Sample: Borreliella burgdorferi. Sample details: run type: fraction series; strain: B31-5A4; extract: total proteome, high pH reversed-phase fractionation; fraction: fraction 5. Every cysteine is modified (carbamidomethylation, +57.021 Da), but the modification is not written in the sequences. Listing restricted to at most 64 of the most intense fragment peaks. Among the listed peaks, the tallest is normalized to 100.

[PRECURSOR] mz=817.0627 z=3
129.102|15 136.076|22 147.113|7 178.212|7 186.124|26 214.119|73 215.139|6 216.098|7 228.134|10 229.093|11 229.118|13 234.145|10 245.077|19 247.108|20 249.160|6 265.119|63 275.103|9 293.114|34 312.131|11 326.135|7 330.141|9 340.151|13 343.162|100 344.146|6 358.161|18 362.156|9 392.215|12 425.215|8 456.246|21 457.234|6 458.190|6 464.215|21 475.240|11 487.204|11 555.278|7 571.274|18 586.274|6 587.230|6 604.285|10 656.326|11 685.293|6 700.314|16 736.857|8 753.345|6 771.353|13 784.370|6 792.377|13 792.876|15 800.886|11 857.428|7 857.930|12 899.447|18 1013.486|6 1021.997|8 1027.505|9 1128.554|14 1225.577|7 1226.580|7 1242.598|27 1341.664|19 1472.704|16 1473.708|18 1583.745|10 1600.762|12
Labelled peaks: 147.113 = y1 +K, 234.145 = y2 +S, 392.215 = y4 +GT, 555.278 = y5 +Y, 656.326 = y6 +T, 771.353 = y7 +D, 899.447 = y8 +K, 1027.505 = y9 +Q, 1128.554 = y10 +T, 1242.598 = y11 +N, 1341.664 = y12 +V, 1472.704 = y13 +M, 736.857 = y13^2, 1600.762 = y14 +Q, 800.886 = y14^2, 857.428 = y15^2 +I, 1021.997 = y18^2 +NNT, 293.114 = b2 +EY, 129.102 = y1-H2O, 753.345 = y7-H2O, 1225.577 = y11-NH3, 1583.745 = y14-NH3, 792.377 = y14-NH3^2, 1013.486 = y18-NH3^2, 275.103 = b2-H2O, 265.119 = a2, 312.131 = internal-NNT-H2O, 330.141 = internal-NNT, 457.234 = internal-NTIQ, 136.076 = immonium Y, 792.876 = y14-NH3^2 iso1, 857.930 = y15^2 iso1, 1226.580 = y11-NH3 iso1, 1473.708 = y13 iso1
Putative peptide: EYINNTIQMVNTQKDTYGTSK isolated at M+1
Estimated confidence: probable
Not ruled out: none found
Calculated mass: 2447.1639 Da
Explained intensity: 49%
Backbone bonds with an ion: 16 of 20
Order taken from the database: E1-Y2, N4-T6, G18-T19